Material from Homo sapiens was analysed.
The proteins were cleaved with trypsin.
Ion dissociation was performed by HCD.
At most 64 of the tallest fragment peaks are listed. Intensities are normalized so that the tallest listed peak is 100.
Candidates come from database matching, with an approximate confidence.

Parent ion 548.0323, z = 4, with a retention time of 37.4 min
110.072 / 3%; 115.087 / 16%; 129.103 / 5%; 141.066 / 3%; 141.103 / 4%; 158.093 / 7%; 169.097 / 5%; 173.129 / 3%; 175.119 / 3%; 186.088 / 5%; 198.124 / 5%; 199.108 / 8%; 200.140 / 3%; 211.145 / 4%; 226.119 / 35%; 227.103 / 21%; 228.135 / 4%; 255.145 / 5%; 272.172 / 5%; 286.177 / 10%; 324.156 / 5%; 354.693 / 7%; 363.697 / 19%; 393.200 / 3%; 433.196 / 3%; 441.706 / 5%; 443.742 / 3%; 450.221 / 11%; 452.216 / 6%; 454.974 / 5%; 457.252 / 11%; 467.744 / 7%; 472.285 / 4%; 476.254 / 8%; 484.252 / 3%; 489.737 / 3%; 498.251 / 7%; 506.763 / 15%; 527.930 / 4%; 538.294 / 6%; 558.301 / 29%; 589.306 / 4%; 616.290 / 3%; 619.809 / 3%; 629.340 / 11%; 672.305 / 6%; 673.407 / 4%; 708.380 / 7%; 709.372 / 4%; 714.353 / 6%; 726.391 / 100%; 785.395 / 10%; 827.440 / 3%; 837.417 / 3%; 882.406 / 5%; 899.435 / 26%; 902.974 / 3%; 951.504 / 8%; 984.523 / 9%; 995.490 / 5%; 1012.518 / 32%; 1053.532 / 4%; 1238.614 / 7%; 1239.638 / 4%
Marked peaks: 175.12 [y1 +R] | 272.17 [y2 +P] | 457.25 [y4 +GQ] | 558.30 [y5 +T] | 629.34 [y6 +A] | 726.39 [y7 +P] | 363.70 [y7²⁺] | 951.50 [y9 +PQ] | 476.25 [y9²⁺] | 589.31 [y11²⁺ +PE] | 186.09 [b2 +NA] | 672.31 [b6] | 785.40 [b7 +L] | 393.20 [b7²⁺] | 899.44 [b8 +N] | 450.22 [b8²⁺] | 1012.52 [b9 +L] | 506.76 [b9²⁺] | 1238.61 [b11 +PE] | 619.81 [b11²⁺] | 255.15 [y2-NH3] | 708.38 [y7-H2O] | 354.69 [y7-H2O²⁺] | 837.42 [y8-NH3] | 467.74 [y9-NH3²⁺] | 882.41 [b8-NH3] | 441.71 [b8-NH3²⁺] | 995.49 [b9-NH3] | 498.25 [b9-NH3²⁺] | 158.09 [a2] | 984.52 [a9] | 141.10 [int PA-CO] | 169.10 [int PA] | 198.12 [int PQ-CO] | 199.11 [int PE-CO] | 200.14 [int NL-CO] | 211.15 [int LP] | 226.12 [int PQ] | 227.10 [int PE] | 228.14 [int NL] | 324.16 [int PEP] | 452.22 [int PEPQ]
Peptide candidates:
1. NASRENLNLPEPQPATGQPR	very high, 99%
Mods: none; Formula: C91H149N31O32; Matched intensity: 82%; Bonds covered: 12 of 19; Species: Homo sapiens; Order taken from the database: N1-A2, S3-N6, P10-E11, P12-Q13, G17-Q18